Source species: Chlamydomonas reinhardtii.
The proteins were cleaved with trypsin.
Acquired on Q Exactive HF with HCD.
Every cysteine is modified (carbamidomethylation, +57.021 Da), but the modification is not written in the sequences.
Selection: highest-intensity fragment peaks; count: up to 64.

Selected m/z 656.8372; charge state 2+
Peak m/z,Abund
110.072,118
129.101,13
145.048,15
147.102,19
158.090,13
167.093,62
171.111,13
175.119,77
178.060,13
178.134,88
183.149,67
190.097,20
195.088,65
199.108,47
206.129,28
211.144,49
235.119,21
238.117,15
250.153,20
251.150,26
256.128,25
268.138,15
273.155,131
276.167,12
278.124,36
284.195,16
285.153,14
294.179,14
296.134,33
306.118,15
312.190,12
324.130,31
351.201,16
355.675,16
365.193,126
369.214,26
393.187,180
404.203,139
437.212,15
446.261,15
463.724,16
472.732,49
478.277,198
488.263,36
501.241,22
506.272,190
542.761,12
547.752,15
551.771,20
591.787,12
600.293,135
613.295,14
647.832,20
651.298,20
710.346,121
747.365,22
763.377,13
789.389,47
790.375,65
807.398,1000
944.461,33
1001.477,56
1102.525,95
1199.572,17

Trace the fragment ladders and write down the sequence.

Precursor record: m/z 656.8372 | charge 2+ | neutral mass 1311.660 Da.

From the C-terminus, the y series, with water plus one proton (19.018) as its origin:
y1 175.119: +156.101 = R
y 613.295: +438.176 = a gap, not read here
y 710.346: +97.051 = P
y 807.398: +97.052 = P
y 944.461: +137.063 = H
y 1001.477: +57.016 = G
y 1102.525: +101.048 = T
y 1199.572: +97.047 = P
Whole peptide (MH+) minus the last y ion: 113.10 = L/I

b ions, from the N-terminus, starting at a proton (1.007):
b2 211.144: +210.137 = tentatively L/I + P, order unknown
b3 312.190: +101.046 = T
b4 369.214: +57.024 = G
b5 506.272: +137.058 = H

These singly charged ions give only part of the sequence: LPTGHPP<gap 438.176>R. L is written for L/I.

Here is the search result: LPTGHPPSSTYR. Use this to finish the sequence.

438.176 = SSTY (calculated 438.175)
The whole peptide comes to 1311.657 Da, against 1311.660 measured.

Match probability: 0.99
Matched peaks: 175.119 is y1, 613.295 is y5, 710.346 is y6, 355.675 is y6^2, 807.398 is y7, 404.203 is y7^2, 944.461 is y8, 472.732 is y8^2, 1001.477 is y9, 501.241 is y9^2, 1102.525 is y10, 551.771 is y10^2, 1199.572 is y11, 600.293 is y11^2, 211.144 is b2, 312.190 is b3, 369.214 is b4, 506.272 is b5, 158.090 is y1-NH3, 789.389 is y7-H2O, 790.375 is y7-NH3, 463.724 is y8-H2O^2, 542.761 is y10-H2O^2, 294.179 is b3-H2O, 351.201 is b4-H2O, 488.263 is b5-H2O, 183.149 is a2, 284.195 is a3, 478.277 is a5, 647.832 is parent-H2O^2, 167.093 is GH-CO internal, 171.111 is PT-CO internal, 195.088 is GH internal, 199.108 is PT internal, 235.119 is HP internal, 238.117 is PTG-H2O internal, 256.128 is PTG internal, 278.124 is TGH-H2O internal, 296.134 is TGH internal, 393.187 is PTGH internal, 110.072 is immonium H